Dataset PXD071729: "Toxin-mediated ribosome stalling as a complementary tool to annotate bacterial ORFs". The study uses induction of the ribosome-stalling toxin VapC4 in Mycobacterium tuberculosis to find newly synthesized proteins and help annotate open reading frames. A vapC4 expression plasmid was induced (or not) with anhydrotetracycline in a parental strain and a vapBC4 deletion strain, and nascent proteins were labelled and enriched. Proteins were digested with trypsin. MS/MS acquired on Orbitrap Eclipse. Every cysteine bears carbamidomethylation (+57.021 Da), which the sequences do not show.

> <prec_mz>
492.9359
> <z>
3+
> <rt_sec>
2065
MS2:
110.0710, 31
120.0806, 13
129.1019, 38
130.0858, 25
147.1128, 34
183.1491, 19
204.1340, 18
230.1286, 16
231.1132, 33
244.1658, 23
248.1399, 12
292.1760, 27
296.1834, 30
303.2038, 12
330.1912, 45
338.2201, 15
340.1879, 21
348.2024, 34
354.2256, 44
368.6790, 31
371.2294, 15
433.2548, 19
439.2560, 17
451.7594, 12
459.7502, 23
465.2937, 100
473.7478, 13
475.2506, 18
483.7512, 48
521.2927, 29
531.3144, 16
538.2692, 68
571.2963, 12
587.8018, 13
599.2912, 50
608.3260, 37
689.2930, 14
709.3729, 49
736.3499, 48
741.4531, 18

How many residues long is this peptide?
13 amino acid residues.

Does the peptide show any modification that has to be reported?
No, none.

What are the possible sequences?
RQNAEHPIEVVGK (prob. 0.99)

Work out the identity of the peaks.
110.0710 [imm H] | 129.1019 [y1-H2O] | 130.0858 [y1-NH3] | 147.1128 [y1] | 204.1340 [y2] | 303.2038 [y3] | 340.1879 [internal PIE] | 348.2024 [internal HPI] | 368.6790 [b6^2] | 371.2294 [y7^2] | 439.2560 [internal PIEV] | 473.7478 [b8^2] | 531.3144 [y5] | 538.2692 [b9^2] | 571.2963 [a5] | 587.8018 [b10^2] | 599.2912 [b5] | 736.3499 [b6] | 741.4531 [y7]